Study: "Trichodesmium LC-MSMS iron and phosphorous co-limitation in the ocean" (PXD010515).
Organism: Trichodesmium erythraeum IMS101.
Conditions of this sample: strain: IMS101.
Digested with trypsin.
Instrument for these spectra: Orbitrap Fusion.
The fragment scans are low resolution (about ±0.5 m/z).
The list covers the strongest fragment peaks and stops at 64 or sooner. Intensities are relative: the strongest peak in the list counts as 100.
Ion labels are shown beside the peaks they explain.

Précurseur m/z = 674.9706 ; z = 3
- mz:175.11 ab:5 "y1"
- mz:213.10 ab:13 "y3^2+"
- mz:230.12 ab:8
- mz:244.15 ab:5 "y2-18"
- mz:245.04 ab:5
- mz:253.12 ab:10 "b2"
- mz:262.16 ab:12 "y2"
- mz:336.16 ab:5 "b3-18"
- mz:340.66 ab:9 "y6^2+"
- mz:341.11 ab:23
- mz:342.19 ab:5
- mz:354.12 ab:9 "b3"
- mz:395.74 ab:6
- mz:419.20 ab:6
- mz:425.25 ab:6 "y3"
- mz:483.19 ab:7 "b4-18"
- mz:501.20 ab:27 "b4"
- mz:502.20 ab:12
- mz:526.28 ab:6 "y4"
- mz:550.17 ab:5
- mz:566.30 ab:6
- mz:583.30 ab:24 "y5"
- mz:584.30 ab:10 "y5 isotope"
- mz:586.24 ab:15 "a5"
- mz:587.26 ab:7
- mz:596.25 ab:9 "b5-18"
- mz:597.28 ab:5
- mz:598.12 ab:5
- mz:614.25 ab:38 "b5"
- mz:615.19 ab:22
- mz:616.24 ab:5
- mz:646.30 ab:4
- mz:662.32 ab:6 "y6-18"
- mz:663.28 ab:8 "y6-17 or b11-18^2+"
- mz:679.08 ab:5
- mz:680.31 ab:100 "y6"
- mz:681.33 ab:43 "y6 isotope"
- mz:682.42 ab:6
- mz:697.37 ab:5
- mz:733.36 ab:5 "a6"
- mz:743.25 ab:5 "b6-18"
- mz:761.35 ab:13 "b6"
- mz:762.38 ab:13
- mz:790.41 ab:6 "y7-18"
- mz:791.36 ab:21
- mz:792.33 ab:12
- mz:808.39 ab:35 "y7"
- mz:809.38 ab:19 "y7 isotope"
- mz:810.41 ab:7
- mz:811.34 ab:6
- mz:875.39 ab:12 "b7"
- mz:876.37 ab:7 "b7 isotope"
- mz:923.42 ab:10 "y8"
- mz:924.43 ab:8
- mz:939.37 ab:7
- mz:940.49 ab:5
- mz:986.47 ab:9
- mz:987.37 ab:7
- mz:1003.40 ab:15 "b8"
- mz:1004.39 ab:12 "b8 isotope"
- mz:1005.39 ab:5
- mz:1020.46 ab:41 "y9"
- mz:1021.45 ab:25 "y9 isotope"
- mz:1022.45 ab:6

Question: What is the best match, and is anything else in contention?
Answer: DHTM[+15.9949]IFNQPDQPGTYSR
Reliability: almost certain, 99%
Competing matches: none close